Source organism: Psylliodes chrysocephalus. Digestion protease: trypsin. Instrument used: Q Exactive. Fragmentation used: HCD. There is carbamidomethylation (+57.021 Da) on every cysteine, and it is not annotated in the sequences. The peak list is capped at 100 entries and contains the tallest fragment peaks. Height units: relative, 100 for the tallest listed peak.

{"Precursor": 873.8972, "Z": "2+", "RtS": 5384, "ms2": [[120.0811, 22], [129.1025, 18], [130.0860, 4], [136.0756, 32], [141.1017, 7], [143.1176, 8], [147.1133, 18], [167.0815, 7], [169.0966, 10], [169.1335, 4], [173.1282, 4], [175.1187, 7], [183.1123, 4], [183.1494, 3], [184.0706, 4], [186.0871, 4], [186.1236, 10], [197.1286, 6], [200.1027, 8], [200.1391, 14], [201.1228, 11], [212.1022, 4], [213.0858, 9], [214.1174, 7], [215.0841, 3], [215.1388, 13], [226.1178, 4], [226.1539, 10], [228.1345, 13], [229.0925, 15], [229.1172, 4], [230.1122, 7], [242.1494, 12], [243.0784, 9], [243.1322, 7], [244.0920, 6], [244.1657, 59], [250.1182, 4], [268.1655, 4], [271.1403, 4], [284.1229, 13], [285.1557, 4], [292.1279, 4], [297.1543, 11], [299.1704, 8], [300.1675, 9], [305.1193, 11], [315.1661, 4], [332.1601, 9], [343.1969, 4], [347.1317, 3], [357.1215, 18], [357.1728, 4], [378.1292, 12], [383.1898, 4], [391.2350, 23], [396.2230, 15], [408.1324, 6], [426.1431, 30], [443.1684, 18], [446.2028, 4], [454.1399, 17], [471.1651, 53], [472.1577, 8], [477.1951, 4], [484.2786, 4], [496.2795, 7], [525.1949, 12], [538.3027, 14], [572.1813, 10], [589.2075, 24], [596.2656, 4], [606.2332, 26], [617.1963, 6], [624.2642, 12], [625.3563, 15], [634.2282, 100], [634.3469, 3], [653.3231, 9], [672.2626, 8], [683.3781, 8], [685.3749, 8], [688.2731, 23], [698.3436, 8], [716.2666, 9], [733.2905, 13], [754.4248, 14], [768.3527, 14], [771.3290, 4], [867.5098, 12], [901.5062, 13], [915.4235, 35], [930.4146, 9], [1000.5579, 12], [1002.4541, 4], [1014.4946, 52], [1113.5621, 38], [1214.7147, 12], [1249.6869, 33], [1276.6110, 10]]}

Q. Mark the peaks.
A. y1 = 147.1133, y2 = 244.1657, y3 = 391.2350, y4 = 538.3027, y5 = 653.3231, y6 = 768.3527, y7 = 915.4235, y8 = 1014.4946, y9 = 1113.5621, y10 = 1276.6110, b2 = 243.0784, b3 = 357.1215, b4 = 471.1651, b5 = 634.2282, b6 = 733.2905, y1-H2O = 129.1025, y1-NH3 = 130.0860, y2-H2O = 226.1539, b4-NH3 = 454.1399, b5-NH3 = 617.1963, b6-NH3 = 716.2666, a2 = 215.0841, a4 = 443.1684, a5 = 606.2332, int(NN) = 229.0925, int(FDD) = 378.1292, int(VFDD) = 477.1951, int(FDDF) = 525.1949, imm F = 120.0811, imm Y = 136.0756

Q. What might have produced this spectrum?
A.
1) [Gln->pyro-Glu]-QMNNYVVFDDFFPK (99%)

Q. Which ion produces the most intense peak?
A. Peak m/z 634.2282 -> b5: the first 5 residues (QMNNY), charge 1+.

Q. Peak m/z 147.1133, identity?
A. m/z 147.1133 is identified as y1, representing the last residue (K), charge 1+.

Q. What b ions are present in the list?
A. b2, b3, b4, b5 and b6.